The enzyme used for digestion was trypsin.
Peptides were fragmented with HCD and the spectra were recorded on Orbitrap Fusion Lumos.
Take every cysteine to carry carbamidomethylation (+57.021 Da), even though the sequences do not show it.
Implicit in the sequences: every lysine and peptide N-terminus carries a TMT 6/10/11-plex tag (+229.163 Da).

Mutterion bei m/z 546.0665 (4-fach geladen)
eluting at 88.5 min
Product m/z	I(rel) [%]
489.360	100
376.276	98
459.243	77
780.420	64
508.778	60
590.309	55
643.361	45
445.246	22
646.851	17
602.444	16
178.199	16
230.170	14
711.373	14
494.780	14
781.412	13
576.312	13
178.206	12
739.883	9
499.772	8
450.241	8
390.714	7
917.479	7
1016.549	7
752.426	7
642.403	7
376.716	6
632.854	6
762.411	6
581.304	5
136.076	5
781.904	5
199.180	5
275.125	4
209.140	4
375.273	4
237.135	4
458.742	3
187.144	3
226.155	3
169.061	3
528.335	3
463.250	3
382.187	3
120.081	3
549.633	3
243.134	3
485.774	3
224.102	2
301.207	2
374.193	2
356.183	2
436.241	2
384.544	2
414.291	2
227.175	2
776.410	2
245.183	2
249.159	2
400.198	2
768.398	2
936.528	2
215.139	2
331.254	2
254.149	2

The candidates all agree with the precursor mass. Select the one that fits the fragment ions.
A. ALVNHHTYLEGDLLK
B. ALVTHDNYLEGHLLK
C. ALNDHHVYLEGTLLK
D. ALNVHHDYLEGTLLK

Which one? C, ALNDHHVYLEGTLLK. The number of matched b and y ions is 6 for A, 6 for B, 18 for C and 13 for D.

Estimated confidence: almost certain
Explained peaks:
- imm. Y, 136.076
- internal-TL-CO, 187.144
- internal-LL-CO, 199.180
- internal-HV-CO, 209.140
- internal-TL, 215.139
- internal-LL, 227.175
- cleaved tag, 230.170
- internal-HV, 237.135
- internal-LE, 243.134
- y2^2, 245.183
- internal-HH, 275.125
- b1, 301.207
- internal-HHV, 374.193
- y1, 376.276
- b5^2, 390.714
- internal-HVY, 400.198
- b2, 414.291
- b6-H2O^2, 450.241
- b6^2, 459.243
- y2, 489.360
- b7-H2O^2, 499.772
- b7^2, 508.778
- b3, 528.335
- b8-H2O^2, 581.304
- b8^2, 590.309
- y3, 602.444
- b4, 643.361
- b9^2, 646.851
- b10^2, 711.373
- b11^2, 739.883
- a5, 752.426
- b5-H2O, 762.411
- b5, 780.420
- b6, 917.479
- b7, 1016.549